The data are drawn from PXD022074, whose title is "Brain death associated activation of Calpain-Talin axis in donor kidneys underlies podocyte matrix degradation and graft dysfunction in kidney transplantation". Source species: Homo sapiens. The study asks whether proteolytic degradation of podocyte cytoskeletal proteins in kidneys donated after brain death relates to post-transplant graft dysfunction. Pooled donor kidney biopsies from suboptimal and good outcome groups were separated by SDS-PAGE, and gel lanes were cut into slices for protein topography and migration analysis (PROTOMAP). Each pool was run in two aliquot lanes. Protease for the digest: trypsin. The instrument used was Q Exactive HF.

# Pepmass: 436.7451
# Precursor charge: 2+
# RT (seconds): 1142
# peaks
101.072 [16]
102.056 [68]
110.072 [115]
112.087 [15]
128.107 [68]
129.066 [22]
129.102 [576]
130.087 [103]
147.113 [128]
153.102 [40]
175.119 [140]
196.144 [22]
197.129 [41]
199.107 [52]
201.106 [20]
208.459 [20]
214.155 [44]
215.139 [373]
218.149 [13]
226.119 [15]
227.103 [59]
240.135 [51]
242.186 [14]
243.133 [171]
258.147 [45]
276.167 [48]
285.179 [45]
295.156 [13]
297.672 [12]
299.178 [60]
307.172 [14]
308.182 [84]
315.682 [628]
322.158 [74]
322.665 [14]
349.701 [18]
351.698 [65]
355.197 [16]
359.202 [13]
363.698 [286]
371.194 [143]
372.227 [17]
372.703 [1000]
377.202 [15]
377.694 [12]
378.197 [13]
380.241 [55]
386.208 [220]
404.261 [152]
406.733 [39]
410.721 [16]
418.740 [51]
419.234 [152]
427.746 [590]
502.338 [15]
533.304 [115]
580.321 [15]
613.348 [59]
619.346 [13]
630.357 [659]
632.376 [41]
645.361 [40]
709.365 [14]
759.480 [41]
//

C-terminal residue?
Arginine (R).

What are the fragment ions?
[(175.119, "y1+"), (276.167, "y2+"), (404.261, "y3+"), (533.304, "y4+"), (630.357, "y5+"), (315.682, "y5++"), (243.133, "b2+"), (307.172, "y5-NH3++"), (371.194, "y6-H2O++"), (215.139, "a2+"), (199.107, "int. EP-CO"), (227.103, "int. EP"), (240.135, "int. EK-H2O"), (258.147, "int. EK"), (355.197, "int. PEK"), (102.056, "immonium E"), (112.087, "immonium R-NH3")]

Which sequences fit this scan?
IEPEKTR
Conf.: fairly confident, 95%

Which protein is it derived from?
Periplakin (PPL, O60437), residues 559 to 565.

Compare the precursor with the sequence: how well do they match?
Calc. m/z 436.7454, error -0.8 ppm.

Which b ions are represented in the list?
b2.

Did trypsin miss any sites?
n = 1; after K5.